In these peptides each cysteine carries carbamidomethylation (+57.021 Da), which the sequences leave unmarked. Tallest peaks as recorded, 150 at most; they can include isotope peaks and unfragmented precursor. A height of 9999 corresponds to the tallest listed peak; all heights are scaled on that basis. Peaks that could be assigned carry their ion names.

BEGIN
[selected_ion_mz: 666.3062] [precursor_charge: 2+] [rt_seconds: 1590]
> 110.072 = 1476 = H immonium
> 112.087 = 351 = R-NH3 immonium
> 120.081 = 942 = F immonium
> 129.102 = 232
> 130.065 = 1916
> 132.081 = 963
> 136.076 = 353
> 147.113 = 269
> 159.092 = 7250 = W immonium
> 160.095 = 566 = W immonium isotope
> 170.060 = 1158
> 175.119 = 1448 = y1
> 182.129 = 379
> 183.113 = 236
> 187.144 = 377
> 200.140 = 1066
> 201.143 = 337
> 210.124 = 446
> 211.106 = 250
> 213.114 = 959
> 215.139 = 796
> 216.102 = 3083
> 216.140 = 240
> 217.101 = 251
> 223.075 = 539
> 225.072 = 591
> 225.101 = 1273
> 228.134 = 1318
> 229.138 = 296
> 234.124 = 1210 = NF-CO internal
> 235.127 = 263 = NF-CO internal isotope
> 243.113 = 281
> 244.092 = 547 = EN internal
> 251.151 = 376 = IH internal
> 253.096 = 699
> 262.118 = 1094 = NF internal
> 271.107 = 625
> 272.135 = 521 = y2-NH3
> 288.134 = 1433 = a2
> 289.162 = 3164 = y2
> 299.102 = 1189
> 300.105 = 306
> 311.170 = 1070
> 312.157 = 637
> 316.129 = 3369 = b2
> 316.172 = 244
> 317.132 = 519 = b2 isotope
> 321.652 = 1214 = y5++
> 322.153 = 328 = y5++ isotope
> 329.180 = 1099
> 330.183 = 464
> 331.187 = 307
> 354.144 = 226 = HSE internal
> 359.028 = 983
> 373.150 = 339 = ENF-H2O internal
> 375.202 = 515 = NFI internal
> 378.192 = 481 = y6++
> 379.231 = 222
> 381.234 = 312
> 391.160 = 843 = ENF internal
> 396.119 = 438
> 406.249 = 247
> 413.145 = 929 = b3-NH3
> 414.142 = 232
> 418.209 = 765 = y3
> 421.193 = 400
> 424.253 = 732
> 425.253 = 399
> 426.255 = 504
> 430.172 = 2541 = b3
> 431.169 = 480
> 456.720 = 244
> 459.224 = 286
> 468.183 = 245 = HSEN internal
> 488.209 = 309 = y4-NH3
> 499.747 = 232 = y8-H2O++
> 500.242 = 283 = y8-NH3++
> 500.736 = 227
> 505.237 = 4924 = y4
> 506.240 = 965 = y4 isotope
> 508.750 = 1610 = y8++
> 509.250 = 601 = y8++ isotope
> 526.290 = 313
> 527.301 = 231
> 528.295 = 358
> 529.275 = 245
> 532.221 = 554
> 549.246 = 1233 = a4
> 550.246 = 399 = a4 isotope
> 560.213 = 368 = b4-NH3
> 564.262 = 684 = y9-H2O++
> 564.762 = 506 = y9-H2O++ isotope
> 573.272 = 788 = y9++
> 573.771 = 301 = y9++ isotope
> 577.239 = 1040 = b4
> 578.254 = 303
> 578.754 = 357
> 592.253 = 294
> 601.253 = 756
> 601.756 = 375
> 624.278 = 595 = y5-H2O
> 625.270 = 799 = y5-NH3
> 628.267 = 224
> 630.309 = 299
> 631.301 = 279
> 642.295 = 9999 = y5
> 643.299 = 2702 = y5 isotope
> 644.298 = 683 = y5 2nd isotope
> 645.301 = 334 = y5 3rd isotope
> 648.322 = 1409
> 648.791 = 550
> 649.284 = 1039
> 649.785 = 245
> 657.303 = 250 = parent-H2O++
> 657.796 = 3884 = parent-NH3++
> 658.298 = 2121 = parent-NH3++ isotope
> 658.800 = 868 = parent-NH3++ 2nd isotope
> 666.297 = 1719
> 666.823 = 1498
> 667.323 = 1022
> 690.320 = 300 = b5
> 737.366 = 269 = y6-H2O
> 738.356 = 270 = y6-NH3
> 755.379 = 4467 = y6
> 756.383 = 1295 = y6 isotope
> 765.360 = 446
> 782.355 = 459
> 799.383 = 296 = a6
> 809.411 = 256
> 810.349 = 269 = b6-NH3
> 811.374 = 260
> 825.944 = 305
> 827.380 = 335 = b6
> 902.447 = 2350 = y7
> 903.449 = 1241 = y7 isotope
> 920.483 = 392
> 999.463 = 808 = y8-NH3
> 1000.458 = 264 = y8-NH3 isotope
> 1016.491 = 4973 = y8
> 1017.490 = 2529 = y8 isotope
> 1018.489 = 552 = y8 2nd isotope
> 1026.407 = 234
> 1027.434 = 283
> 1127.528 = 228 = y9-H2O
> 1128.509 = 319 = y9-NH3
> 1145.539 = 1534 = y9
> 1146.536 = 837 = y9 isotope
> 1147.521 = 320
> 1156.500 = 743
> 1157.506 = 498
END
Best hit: WENFIHSENR [good, 90%]
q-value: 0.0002; Protein: Casein kinase II subunit alpha' (CSNK2A2, P19784); Location: 282-291; Measured neutral mass: 1330.598 Da

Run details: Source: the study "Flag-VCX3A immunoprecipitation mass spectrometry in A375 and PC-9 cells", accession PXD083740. Organism: Homo sapiens. Recorded for this sample: material: nuclear extract; genotype: doxycycline-inducible 3xFlag-VCX3A; extract: anti-Flag immunoprecipitate. Peptides were generated by digestion with trypsin. The peptide ions were fragmented by HCD; the mass spectrometer was Q Exactive HF.